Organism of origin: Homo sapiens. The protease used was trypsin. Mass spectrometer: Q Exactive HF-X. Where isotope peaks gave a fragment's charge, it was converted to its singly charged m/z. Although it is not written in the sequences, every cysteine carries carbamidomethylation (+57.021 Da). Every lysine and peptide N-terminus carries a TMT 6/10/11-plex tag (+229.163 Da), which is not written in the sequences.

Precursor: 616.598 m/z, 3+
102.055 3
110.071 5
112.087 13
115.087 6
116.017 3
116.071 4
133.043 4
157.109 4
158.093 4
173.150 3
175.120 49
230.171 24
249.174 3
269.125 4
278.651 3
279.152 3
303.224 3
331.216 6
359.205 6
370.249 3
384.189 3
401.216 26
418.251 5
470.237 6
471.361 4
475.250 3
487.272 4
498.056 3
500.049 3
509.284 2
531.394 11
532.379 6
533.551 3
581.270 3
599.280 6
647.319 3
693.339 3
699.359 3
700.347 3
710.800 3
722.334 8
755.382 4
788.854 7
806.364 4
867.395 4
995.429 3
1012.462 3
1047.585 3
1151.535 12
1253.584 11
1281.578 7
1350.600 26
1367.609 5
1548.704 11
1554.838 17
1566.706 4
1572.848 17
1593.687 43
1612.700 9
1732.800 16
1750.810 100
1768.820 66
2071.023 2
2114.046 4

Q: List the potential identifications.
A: TSCSGSGERES(ph)PER (0.98)

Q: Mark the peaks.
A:
| m/z | ion |
|---|---|
| 102.055 | imm E |
| 112.087 | imm R-17 |
| 133.043 | imm C(cam) |
| 157.109 | y1-18 |
| 158.093 | y1-17 |
| 175.120 | y1 |
| 230.171 | tag ion |
| 303.224 | a1 |
| 331.216 | b1 |
| 384.189 | y3-17 |
| 401.216 | y3 |
| 418.251 | b2 |
| 470.237 | y4-98 |
| 599.280 | y5-98 |
| 722.334 | b5 |
| 755.382 | y6-98 |
| 995.429 | b8 |
| 1151.535 | b9 |

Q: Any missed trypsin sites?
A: 1, on the C-terminal side of R9.

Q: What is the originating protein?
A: tRNA endonuclease ANKZF1 (ANKZF1, Q9H8Y5), residues 46 to 59.

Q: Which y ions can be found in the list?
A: y1 and y3.